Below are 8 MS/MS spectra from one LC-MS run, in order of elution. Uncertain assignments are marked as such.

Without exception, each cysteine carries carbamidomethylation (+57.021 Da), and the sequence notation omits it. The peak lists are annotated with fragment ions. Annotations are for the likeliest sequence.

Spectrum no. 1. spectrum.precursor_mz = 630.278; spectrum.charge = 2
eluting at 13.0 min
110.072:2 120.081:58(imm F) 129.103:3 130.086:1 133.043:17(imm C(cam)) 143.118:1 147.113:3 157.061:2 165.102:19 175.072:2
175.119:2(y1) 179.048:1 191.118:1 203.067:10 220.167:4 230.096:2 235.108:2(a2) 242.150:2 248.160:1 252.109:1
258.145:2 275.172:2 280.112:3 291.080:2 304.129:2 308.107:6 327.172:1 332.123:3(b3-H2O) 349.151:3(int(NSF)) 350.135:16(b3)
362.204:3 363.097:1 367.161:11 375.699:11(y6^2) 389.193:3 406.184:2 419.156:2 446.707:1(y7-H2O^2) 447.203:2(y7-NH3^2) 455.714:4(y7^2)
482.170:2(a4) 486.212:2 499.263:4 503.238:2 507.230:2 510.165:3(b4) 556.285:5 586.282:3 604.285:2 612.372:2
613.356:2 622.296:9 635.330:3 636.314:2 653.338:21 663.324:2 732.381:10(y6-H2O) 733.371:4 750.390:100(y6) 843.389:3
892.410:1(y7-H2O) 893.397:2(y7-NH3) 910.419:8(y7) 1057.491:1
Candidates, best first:
#1 DFSCVNSFQR (confidence 45%)

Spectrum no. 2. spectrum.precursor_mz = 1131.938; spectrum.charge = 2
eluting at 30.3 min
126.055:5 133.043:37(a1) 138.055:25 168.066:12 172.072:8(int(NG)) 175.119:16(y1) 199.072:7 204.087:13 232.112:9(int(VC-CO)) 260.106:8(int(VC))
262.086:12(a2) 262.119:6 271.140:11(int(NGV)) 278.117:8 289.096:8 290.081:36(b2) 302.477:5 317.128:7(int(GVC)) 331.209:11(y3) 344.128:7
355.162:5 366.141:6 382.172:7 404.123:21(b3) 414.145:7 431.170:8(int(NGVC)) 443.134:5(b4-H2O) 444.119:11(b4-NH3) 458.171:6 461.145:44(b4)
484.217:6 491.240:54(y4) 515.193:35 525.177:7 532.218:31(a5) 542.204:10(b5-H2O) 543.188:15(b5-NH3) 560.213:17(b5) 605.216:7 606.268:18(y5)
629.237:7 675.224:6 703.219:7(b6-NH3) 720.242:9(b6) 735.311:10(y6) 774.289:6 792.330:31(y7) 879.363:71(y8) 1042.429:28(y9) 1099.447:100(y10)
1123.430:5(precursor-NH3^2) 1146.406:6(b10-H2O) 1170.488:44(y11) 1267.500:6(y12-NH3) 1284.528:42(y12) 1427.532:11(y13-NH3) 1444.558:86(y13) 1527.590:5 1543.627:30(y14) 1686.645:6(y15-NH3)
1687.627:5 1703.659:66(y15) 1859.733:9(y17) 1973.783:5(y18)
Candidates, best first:
#1 CENGVCVCNAGYSGEDCGVR (confidence 99%)
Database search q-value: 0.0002; Protein match: Tenascin-X (TNXB, P22105); Taxon: Homo sapiens

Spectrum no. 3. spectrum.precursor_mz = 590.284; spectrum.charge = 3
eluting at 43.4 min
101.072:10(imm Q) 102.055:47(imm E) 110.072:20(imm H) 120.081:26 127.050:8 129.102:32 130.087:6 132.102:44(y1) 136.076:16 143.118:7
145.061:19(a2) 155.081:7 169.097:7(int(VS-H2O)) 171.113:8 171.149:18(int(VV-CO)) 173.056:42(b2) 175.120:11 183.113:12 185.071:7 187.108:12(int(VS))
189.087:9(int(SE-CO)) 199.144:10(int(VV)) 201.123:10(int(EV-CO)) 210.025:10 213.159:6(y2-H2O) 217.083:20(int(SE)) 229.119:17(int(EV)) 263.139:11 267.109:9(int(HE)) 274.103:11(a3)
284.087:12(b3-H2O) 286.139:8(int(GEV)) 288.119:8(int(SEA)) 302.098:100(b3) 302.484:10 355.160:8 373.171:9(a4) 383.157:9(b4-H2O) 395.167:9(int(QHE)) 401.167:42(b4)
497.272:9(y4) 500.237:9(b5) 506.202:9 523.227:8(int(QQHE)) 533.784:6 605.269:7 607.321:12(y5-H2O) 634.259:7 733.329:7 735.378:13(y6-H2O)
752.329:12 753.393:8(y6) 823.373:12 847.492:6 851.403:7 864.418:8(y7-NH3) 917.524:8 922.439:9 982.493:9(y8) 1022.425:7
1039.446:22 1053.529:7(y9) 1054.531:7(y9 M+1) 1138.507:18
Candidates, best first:
#1 DGEVVSEATQQQHEVL (confidence 99%)
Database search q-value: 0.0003; Protein match: Desmin (DES, P17661); Taxon: Homo sapiens

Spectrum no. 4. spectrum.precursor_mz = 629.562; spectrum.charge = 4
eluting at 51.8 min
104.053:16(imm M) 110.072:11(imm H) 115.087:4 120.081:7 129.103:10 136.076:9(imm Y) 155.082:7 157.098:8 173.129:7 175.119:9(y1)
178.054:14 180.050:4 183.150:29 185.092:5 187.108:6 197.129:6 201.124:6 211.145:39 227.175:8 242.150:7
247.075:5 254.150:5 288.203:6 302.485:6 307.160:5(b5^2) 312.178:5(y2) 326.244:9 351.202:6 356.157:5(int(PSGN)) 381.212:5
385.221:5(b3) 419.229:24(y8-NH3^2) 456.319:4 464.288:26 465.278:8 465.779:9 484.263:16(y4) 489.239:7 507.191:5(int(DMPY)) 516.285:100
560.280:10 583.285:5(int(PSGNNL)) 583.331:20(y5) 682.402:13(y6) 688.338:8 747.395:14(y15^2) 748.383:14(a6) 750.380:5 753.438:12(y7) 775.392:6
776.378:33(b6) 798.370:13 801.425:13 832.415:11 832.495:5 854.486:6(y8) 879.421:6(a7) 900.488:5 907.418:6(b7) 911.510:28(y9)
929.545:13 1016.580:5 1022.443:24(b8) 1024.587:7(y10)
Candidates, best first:
#1 IRDMPYMDPSGNNLGTAVVTAHR (confidence 99%)
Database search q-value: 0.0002; Protein match: Collagen alpha-1(VII) chain (COL7A1, Q02388); Taxon: Homo sapiens

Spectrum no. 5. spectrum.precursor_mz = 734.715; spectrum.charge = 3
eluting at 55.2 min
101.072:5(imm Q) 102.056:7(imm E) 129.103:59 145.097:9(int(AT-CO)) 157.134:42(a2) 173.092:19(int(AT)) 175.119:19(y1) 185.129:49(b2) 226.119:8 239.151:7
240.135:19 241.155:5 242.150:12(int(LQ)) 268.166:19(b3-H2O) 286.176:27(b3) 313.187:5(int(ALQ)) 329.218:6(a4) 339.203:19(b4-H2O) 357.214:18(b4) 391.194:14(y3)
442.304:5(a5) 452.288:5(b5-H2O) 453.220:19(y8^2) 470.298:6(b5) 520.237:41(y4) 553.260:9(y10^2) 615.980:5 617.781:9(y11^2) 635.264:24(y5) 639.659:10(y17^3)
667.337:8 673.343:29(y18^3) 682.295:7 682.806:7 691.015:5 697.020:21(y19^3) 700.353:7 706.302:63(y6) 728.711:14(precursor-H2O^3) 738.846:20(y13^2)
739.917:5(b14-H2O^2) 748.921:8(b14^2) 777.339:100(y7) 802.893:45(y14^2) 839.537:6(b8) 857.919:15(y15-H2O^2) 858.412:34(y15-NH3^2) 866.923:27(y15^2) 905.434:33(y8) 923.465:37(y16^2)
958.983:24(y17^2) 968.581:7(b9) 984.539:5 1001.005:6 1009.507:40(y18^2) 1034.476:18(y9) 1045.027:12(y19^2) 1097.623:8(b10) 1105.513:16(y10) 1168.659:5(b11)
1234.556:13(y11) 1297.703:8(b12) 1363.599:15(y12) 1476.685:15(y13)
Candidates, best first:
#1 LATALQKLEEAEKAADESER (confidence 99%)
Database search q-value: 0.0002

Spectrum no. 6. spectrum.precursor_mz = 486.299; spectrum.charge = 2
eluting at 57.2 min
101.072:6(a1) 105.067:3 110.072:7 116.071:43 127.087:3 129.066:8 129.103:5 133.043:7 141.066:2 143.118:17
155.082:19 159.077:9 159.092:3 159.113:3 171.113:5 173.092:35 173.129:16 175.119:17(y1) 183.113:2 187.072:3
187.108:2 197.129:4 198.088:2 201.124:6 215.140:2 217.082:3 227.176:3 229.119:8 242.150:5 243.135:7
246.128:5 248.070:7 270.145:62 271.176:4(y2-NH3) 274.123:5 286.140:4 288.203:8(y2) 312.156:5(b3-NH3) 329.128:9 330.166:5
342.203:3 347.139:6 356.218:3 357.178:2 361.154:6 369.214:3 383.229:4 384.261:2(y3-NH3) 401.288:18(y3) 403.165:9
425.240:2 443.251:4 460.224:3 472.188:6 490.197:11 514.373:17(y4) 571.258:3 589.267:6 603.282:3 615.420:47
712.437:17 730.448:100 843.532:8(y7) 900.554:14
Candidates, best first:
#1 QVTELLLR (confidence 65%)
#2 KAEELLLR (confidence 20%)
Another sequence also explains some of the peaks.

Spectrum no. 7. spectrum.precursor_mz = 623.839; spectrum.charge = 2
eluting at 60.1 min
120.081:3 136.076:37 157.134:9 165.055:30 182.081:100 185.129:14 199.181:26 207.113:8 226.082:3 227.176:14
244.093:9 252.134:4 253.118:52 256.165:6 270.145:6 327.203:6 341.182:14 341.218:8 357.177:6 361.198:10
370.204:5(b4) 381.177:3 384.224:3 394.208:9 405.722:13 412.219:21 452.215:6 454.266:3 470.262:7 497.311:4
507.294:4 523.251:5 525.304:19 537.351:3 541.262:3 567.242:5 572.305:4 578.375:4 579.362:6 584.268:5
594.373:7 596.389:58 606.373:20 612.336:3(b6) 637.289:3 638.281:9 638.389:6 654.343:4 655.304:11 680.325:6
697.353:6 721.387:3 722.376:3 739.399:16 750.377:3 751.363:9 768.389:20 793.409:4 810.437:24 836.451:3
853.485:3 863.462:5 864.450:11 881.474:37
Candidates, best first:
#1 LQAGEIVEM[Oxidation]IK (confidence 45%)

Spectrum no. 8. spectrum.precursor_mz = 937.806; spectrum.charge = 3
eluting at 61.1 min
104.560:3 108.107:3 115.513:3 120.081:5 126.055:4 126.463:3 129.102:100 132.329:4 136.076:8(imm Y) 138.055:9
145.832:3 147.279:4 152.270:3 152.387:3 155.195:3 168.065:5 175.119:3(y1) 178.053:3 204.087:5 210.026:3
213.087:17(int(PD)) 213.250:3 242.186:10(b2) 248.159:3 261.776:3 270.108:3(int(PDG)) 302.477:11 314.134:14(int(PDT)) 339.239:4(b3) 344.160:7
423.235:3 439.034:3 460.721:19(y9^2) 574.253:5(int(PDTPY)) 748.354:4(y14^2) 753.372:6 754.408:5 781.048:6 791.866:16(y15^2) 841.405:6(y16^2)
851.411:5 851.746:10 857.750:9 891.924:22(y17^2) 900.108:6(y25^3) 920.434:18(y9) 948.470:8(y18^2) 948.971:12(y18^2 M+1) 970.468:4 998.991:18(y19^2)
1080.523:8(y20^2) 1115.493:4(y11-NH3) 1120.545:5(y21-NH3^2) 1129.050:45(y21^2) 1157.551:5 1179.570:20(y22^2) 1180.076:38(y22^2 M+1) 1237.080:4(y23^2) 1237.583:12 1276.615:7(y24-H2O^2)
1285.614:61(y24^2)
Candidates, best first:
#1 LKPDTPYTITVSSLYPDGEGGRMTGR (confidence 99%)
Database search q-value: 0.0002; Protein match: Collagen alpha-1(XII) chain (COL12A1, Q99715); Taxon: Homo sapiens

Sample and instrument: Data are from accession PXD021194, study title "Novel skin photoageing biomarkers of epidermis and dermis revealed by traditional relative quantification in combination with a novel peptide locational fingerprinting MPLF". The sample is from Homo sapiens. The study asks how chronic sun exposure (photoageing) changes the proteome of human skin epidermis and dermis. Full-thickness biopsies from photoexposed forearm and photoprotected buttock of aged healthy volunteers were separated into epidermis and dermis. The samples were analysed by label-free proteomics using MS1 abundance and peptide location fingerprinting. Proteolysis was carried out with trypsin. For these measurements the instrument was Q Exactive.